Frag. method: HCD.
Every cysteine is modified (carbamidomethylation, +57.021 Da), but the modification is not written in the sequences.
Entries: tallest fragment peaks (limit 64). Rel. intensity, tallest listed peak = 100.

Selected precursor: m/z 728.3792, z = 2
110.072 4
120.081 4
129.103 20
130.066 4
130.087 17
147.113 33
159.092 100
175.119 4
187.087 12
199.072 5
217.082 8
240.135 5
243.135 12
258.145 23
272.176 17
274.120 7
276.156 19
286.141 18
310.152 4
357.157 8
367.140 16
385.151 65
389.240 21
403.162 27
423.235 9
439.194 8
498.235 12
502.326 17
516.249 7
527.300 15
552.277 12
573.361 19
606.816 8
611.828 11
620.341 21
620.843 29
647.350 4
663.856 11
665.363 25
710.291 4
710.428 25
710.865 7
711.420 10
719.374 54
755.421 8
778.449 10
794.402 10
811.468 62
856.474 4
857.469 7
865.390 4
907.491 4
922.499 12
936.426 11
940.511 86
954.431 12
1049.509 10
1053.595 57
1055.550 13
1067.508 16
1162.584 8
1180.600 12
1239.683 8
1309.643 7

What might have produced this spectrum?
ESWLETHALLEK - confident, 99%

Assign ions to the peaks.
immonium H (110.072) | y1-H2O (129.103) | y1-NH3 (130.087) | y1 (147.113) | immonium W (159.092) | b2-H2O (199.072) | b2 (217.082) | int. LE (243.135) | y2-H2O (258.145) | int. SW (274.120) | y2 (276.156) | int. THA (310.152) | b3-H2O (385.151) | y3 (389.240) | b3 (403.162) | int. THAL (423.235) | int. ETHA (439.194) | b4-H2O (498.235) | y4 (502.326) | b4 (516.249) | y9++ (527.300) | y5 (573.361) | y10-NH3++ (611.828) | y10++ (620.341) | y10++ 13C (620.843) | y11++ (663.856) | prec-H2O++ (719.374) | y7 (811.468) | b7-H2O (865.390) | y8-H2O (922.499) | b8-H2O (936.426) | y8 (940.511) | b8 (954.431) | b9-H2O (1049.509) | y9 (1053.595) | b9 (1067.508) | b10-H2O (1162.584) | b10 (1180.600) | y10 (1239.683) | b11 (1309.643)

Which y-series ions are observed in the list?
y1, y2, y3, y4, y5, y7, y8, y9, y10 and y11.

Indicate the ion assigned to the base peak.
The signal at m/z 159.092 is annotated immonium W: the immonium ion of tryptophan.

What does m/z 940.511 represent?
At m/z 940.511 the ion is y8, which denotes the last 8 residues (ETHALLEK), charge 1+.